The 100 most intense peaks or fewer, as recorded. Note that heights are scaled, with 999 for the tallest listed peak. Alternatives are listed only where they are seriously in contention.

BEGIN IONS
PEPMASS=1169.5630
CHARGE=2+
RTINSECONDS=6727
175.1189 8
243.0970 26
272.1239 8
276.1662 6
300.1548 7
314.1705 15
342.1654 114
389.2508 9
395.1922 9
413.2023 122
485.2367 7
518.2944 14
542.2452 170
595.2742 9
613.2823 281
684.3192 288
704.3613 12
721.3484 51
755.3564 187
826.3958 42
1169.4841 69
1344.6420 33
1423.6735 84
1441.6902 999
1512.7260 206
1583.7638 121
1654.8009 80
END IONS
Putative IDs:
- [+42.0106]-AEVAEAAAAAPPATQENGEEITR (99%)
PTMs: acetylation on the N-terminus
Theoretical neutral mass: 2337.1084 Da
Precursor error: +1.3 ppm
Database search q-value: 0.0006
Protein: Uncharacterized protein (CHLRE_06g278169v5, A8J927)
Protein positions: 2-24
Taxon: Chlamydomonas reinhardtii
Observed mass: 2337.111 Da
Fragment ions:
ion	m/z
y1+	175.1189
y2+	276.1662
y3+	389.2508
y4+	518.2944
y6+	704.3613
y12+	1344.6420
y13+	1441.6902
y13++	721.3484
y14+	1512.7260
y15+	1583.7638
y16+	1654.8009
b2+	243.0970
b3+	342.1654
b4+	413.2023
b5+	542.2452
b6+	613.2823
b7+	684.3192
b8+	755.3564
b9+	826.3958
y13-H2O+	1423.6735
b4-H2O+	395.1922
b6-H2O+	595.2742
a3+	314.1705
internal-AEA	272.1239
internal-EVA	300.1548

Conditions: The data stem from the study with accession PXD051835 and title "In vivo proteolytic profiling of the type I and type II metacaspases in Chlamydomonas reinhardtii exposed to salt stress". The sample originates from Chlamydomonas reinhardtii. Digestion was done with trypsin. Spectra from Q Exactive HF.